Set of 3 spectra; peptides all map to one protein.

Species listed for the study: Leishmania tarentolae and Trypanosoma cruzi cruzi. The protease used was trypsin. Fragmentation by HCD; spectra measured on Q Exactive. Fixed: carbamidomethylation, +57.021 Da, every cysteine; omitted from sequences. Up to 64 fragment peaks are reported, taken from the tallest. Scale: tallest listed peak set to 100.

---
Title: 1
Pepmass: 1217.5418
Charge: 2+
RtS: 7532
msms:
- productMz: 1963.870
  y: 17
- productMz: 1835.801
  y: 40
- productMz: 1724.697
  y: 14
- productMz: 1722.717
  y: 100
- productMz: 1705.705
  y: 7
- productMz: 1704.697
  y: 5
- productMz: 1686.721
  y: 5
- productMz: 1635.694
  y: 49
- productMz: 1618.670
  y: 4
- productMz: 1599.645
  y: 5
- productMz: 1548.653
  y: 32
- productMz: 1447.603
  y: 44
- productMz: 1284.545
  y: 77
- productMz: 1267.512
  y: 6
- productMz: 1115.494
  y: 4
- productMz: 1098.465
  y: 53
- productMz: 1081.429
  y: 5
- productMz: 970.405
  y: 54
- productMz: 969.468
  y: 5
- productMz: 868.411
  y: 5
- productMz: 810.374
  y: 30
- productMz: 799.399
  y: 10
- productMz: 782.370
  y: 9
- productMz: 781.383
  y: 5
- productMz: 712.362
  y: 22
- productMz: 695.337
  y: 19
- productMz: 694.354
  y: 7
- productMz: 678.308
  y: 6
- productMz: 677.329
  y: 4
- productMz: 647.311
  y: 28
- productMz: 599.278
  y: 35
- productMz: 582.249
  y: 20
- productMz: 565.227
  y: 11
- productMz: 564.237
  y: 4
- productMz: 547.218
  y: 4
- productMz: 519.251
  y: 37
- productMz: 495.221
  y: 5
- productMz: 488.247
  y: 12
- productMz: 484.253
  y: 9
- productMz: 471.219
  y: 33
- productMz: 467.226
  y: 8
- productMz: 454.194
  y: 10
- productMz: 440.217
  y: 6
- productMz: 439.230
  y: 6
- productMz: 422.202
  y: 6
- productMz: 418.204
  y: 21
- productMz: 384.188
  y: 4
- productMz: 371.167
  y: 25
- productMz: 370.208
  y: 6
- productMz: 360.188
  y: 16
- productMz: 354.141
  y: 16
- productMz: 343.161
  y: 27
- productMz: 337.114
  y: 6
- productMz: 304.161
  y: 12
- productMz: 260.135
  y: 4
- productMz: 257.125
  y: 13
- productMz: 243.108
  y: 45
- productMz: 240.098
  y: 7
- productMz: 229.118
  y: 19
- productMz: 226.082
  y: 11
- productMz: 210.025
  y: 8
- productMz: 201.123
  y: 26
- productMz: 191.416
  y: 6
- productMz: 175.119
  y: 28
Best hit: DLNQQLSSTYWQCYQTNER (almost certain, 99%)
Peak identities:
* 175.119 = y1
* 201.123 = a2
* 229.118 = b2
* 243.108 = internal-NQ
* 257.125 = internal-QQ
* 304.161 = y2
* 343.161 = b3
* 370.208 = internal-QQL
* 371.167 = internal-NQQ
* 418.204 = y3
* 454.194 = b4-NH3
* 471.219 = b4
* 484.253 = internal-LNQQ
* 519.251 = y4
* 582.249 = b5-NH3
* 599.278 = b5
* 647.311 = y5
* 694.354 = b6-H2O
* 695.337 = b6-NH3
* 712.362 = b6
* 781.383 = b7-H2O
* 782.370 = b7-NH3
* 799.399 = b7
* 810.374 = y6
* 868.411 = b8-H2O
* 969.468 = b9-H2O
* 970.405 = y7
* 1081.429 = y8-NH3
* 1098.465 = y8
* 1267.512 = y9-NH3
* 1284.545 = y9
* 1447.603 = y10
* 1548.653 = y11
* 1618.670 = y12-NH3
* 1635.694 = y12
* 1704.697 = y13-H2O
* 1705.705 = y13-NH3
* 1722.717 = y13
* 1835.801 = y14
* 1963.870 = y15

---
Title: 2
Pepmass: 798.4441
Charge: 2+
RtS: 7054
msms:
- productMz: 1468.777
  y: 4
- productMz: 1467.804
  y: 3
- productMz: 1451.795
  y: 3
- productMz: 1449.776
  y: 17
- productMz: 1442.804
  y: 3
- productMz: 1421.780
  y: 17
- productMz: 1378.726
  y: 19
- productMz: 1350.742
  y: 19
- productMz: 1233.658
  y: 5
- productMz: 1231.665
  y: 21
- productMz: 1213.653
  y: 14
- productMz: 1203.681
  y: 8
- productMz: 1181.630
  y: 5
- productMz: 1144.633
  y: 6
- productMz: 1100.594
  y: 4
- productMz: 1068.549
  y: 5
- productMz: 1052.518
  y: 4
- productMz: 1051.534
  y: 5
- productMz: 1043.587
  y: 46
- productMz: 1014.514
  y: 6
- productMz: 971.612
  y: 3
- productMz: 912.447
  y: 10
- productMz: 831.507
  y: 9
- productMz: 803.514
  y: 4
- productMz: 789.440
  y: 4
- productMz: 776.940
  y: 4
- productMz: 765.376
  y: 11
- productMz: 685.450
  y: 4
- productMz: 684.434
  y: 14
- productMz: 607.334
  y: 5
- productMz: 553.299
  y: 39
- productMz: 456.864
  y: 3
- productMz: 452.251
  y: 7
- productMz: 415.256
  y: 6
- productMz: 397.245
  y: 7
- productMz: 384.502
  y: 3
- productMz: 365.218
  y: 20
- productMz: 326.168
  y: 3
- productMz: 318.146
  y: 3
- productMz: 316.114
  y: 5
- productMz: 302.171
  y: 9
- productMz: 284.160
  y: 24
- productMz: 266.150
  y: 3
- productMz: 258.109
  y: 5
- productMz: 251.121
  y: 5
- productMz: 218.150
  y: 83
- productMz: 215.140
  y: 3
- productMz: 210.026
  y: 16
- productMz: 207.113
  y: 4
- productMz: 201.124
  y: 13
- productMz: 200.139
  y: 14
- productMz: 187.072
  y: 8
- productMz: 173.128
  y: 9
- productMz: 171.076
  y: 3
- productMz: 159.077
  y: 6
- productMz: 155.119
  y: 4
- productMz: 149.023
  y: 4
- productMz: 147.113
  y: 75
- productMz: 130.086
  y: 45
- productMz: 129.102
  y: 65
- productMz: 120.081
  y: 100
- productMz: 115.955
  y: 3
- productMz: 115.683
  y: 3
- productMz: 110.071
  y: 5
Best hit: LSTLLRFPDTSFAK (almost certain, 99%)
Peak identities:
* 120.081 = imm. F
* 129.102 = y1-H2O
* 130.086 = y1-NH3
* 147.113 = y1
* 173.128 = a2
* 200.139 = y2-H2O
* 201.124 = b2
* 215.140 = internal-TL
* 218.150 = y2
* 284.160 = b3-H2O
* 302.171 = b3
* 365.218 = y3
* 397.245 = b4-H2O
* 415.256 = b4
* 452.251 = y4
* 553.299 = y5
* 607.334 = b11-H2O^2
* 684.434 = b6
* 765.376 = y7
* 789.440 = precursor-H2O^2
* 803.514 = a7
* 831.507 = b7
* 912.447 = y8
* 1043.587 = b9
* 1068.549 = y9
* 1144.633 = b10
* 1181.630 = y10
* 1203.681 = a11
* 1213.653 = b11-H2O
* 1231.665 = b11
* 1350.742 = a12
* 1378.726 = b12
* 1421.780 = a13
* 1449.776 = b13

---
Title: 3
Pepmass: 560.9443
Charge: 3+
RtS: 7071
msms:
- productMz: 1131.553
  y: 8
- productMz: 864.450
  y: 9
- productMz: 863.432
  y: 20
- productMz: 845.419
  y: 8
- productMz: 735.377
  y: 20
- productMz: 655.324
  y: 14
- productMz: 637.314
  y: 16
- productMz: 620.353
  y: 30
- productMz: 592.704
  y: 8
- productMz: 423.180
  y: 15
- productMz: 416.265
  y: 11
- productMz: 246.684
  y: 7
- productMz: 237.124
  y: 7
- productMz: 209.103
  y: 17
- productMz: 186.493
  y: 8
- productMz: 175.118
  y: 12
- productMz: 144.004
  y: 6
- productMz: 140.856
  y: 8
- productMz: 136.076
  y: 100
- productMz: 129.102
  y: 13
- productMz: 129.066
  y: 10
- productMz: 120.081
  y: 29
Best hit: HAMTITYGADGFQLR (almost certain, 99%)
Peak identities:
* 120.081 = imm. F
* 129.066 = internal-GA
* 136.076 = imm. Y
* 175.118 = y1
* 209.103 = b2
* 416.265 = y3
* 423.180 = b4-H2O
* 620.353 = y5
* 637.314 = b6-H2O
* 655.324 = b6
* 735.377 = y6
* 845.419 = y8-H2O
* 863.432 = y8

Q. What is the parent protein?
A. Potassium voltage-gated channel, putative (LtaPh_1915600, A0A640KG64, Leishmania tarentolae).

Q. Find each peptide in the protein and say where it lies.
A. LSTLLRFPDTSFAK (18-31), HAMTITYGADGFQLR (138-152), DLNQQLSSTYWQCYQTNER (161-179).

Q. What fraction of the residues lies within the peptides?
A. They account for 48 of the protein's 300 residues (16%).